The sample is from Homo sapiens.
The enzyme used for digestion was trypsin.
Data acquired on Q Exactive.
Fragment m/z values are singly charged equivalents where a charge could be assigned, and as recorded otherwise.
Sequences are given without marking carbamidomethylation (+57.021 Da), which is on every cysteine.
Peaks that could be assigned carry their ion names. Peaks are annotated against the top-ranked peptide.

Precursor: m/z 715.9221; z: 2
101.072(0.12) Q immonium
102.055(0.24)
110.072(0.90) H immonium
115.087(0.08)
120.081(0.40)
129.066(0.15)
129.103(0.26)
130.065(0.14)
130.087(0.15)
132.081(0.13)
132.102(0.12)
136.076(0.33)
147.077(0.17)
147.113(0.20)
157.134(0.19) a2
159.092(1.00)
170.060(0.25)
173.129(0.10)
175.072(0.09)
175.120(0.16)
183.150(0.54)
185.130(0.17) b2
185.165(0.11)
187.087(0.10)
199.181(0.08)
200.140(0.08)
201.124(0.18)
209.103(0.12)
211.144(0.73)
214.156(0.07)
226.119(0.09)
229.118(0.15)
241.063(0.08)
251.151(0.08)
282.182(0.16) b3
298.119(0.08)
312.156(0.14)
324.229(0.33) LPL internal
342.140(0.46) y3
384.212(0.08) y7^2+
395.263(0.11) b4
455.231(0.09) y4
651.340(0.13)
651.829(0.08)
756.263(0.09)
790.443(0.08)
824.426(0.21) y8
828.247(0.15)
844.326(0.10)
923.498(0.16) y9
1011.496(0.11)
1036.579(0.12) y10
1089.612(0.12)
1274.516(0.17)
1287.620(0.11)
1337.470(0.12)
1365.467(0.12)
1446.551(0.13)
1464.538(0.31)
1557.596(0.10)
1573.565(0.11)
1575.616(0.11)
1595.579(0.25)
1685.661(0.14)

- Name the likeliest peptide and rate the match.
  ALPLIVGAQLIHAD
Probability correct: 99%
Other candidates: none found

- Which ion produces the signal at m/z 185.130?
  m/z 185.130 is labelled b2, which refers to the first 2 residues (AL), charge 1+.

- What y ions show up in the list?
  y3, y4, y7, y8, y9 and y10.